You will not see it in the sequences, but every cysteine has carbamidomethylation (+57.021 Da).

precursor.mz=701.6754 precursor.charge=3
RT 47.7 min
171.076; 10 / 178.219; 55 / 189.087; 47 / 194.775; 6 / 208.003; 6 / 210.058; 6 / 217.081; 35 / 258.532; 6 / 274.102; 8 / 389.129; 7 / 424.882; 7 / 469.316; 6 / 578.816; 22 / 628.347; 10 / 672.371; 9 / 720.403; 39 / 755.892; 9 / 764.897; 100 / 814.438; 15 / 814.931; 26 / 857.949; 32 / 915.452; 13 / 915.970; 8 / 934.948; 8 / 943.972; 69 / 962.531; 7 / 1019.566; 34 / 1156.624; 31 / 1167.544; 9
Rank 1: SEGDSVGESVHGK[GG]PSVVYR
Confidence: 99%
Also possible: none in contention
Modified residues: a diglycine remnant of ubiquitin on K13
Mass error: +0.7 ppm
Matched intensity: 75%
Bond coverage: 10 of 18
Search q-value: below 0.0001
Annotation:
y6	720.403
y7	962.531
y8	1019.566
y9	1156.624
y9^2+	578.816
y10^2+	628.347
y13^2+	764.897
y14^2+	814.438
y15^2+	857.949
y16^2+	915.452
y17^2+	943.972
b2	217.081
b3	274.102
b4	389.129
y13-18^2+	755.892
a2	189.087

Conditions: Sample organism: Homo sapiens. The sample: strain: HEK293T; material: cells; genotype: mysterin ATPase mutant (K2426A/K2775A) overexpression; extract: K-ε-GG ubiquitin remnant peptide enrichment. Enzymatic digestion was performed using trypsin. Note that the data were acquired on Orbitrap Fusion Lumos with HCD fragmentation.